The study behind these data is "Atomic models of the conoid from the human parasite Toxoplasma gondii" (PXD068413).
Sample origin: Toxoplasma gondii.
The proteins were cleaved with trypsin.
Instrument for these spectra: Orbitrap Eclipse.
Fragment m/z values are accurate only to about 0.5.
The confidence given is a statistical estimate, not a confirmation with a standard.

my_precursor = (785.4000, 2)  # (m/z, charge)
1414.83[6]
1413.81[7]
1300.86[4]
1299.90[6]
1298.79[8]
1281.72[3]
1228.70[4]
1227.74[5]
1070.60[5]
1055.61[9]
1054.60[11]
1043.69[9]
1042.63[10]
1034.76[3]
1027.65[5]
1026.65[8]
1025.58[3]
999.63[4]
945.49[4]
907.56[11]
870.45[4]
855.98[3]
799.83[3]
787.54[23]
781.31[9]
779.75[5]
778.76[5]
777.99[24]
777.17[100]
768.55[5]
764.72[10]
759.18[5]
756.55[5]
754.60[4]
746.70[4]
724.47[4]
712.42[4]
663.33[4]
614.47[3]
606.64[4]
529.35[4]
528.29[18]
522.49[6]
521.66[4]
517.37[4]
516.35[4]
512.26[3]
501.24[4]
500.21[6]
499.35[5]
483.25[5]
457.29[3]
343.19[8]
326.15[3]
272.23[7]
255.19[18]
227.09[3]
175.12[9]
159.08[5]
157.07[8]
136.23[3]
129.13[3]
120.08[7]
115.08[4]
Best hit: RGEGGAPPGQFPFPR
Conf.: 0.99
Other possibilities: none in contention
Mods: none; Calculated monoisotopic mass: 1568.7848 Da; Error: +0.4 ppm; Matched intensity: 41%; Bond coverage: 9 of 14; From protein: Uncharacterized protein (TGME49_258090, S8GBZ2); Location: 300-314; Neutral mass: 1568.785 Da; Order not fixed by the main ion series: G2-E3, P8-Q10, P12-F13
Fragment matches: 255.19 (y2-NH3); 528.29 (b6); 1054.60 (b11); 907.56 (b10); 1042.63 (y9); 175.12 (y1); 1055.61 (b11 M+1); 1043.69 (y9 M+1); 1026.65 (a11); 1298.79 (b13); 343.19 (b3); 120.08 (imm F); 272.23 (y2); 1413.81 (y14); 1299.90 (b13 M+1); 1414.83 (y14 M+1); 499.35 (y4-NH3); 1227.74 (y12); 516.35 (y4); 529.35 (b6 M+1); 945.49 (y8); 1228.70 (y12 M+1); 663.33 (y5); 129.13 (a1); 326.15 (b3-NH3); 614.47 (y12(2+)); 457.29 (b5); 1281.72 (b13-NH3); 1025.58 (y9-NH3)